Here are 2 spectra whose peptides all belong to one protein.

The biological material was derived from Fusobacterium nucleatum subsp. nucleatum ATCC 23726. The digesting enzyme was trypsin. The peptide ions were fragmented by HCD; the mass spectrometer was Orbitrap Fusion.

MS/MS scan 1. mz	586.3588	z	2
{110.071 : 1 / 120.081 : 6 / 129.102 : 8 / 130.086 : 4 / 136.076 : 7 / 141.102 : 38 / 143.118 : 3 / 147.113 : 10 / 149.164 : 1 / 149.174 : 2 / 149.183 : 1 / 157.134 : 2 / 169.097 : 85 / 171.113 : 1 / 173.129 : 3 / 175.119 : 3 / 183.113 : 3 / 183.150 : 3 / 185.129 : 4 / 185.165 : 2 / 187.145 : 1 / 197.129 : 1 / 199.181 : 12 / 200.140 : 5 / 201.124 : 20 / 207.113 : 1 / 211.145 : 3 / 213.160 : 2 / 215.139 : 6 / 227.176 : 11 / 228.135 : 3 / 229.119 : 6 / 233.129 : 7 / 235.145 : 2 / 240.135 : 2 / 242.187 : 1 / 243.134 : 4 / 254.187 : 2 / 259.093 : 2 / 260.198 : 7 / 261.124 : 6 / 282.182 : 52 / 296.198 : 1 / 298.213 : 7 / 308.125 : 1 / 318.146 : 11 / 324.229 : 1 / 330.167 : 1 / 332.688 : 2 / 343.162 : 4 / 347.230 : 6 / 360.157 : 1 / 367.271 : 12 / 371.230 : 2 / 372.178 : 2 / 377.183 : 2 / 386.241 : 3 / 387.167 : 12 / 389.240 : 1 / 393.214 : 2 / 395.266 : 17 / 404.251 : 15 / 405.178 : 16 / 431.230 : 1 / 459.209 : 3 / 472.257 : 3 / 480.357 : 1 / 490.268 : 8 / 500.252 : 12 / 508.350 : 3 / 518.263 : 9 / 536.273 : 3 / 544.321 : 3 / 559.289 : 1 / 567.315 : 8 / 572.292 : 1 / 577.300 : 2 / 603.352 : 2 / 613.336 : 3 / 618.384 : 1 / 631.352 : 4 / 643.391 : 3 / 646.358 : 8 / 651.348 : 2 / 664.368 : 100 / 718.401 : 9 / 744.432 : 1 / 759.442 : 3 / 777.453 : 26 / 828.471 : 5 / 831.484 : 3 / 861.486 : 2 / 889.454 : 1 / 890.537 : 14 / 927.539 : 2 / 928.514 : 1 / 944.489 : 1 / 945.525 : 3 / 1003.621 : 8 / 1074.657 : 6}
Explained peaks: y1 +K (147.113) | y2 +I (260.198) | y3 +S (347.230) | y4 +G (404.251) | y5 +Y (567.315) | y6 +P (664.368) | y6²⁺ (332.688) | y7 +I (777.453) | y8 +I (890.537) | y9 +I (1003.621) | y10 +A (1074.657) | b2 +PA (169.097) | b3 +I (282.182) | b4 +I (395.266) | b5 +I (508.350) | y1-H2O (129.102) | y1-NH3 (130.086) | y2-H2O (242.187) | y4-H2O (386.241) | y6-H2O (646.358) | y7-H2O (759.442) | a2 (141.102) | a3 (254.187) | a4 (367.271) | a5 (480.357) | internal AI-CO (157.134) | internal SI-CO (173.129) | internal SI-H2O (183.113) | internal IP-CO (183.150) | internal AI (185.129) | internal II-CO (199.181) | internal SI (201.124) | internal IP (211.145) | internal II (227.176) | internal PY-CO (233.129) | internal PY (261.124) | internal AII (298.213) | internal YGS (308.125) | internal PYG (318.146) | internal IIP (324.229) | internal PYGS (405.178) | internal IPYG (431.230) | internal PYGSI (518.263) | imm(Y) (136.076)
Candidate peptides:
1. PAIIIPYGSIK (confidence 99%)

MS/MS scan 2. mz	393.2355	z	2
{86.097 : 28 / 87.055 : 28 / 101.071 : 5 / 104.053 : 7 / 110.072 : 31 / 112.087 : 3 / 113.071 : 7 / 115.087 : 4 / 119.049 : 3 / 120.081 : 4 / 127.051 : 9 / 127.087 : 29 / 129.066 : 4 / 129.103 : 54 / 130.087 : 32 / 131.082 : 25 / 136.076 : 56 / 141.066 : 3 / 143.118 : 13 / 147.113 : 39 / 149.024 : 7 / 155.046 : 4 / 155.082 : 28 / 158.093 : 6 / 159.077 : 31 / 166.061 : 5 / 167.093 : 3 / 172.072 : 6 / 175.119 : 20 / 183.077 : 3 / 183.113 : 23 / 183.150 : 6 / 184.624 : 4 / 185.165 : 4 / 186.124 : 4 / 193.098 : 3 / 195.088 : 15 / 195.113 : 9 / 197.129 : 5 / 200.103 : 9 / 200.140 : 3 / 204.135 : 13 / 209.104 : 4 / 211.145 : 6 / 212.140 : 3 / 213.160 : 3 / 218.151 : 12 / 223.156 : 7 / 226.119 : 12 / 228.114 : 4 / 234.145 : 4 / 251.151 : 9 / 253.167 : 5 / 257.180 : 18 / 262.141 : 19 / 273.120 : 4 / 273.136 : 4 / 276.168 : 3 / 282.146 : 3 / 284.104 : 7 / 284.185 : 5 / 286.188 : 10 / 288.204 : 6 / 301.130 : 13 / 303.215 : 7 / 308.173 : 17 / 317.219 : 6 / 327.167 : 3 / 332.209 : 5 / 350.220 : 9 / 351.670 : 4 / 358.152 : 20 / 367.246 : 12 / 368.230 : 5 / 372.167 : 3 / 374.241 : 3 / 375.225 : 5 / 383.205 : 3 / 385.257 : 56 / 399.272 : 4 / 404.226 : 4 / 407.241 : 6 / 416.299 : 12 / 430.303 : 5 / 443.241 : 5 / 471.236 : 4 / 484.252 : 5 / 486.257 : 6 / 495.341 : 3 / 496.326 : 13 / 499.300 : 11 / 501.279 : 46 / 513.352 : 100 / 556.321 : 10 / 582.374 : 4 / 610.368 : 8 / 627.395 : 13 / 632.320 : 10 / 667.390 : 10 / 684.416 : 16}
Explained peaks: y1 +K (147.113) | y2 +R (303.215) | y3 +L (416.299) | y4 +P (513.352) | y4²⁺ (257.180) | y5 +N (627.395) | y6 +G (684.416) | b2 +TG (159.077) | b3 +N (273.120) | y1-H2O (129.103) | y1-NH3 (130.087) | y2-NH3 (286.188) | y3-NH3 (399.272) | y4-H2O (495.341) | y4-NH3 (496.326) | y5-NH3 (610.368) | y6-NH3 (667.390) | b2-H2O (141.066) | a2 (131.082) | internal PLR (367.246) | imm(L/I) (86.097) | imm(N) (87.055) | imm(R-NH3) (112.087)
Candidate peptides:
1. TGNPLRK (confidence 99%)

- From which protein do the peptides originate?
  UDP-N-acetylglucosamine--N-acetylmuramyl-(pentapeptide) pyrophosphoryl-undecaprenol N-acetylglucosamine transferase (murG, Q8R5N5).

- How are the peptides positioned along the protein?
  TGNPLRK (159-165), PAIIIPYGSIK (278-288).

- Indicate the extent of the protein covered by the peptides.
  In residues: 18 of 357, or 5%.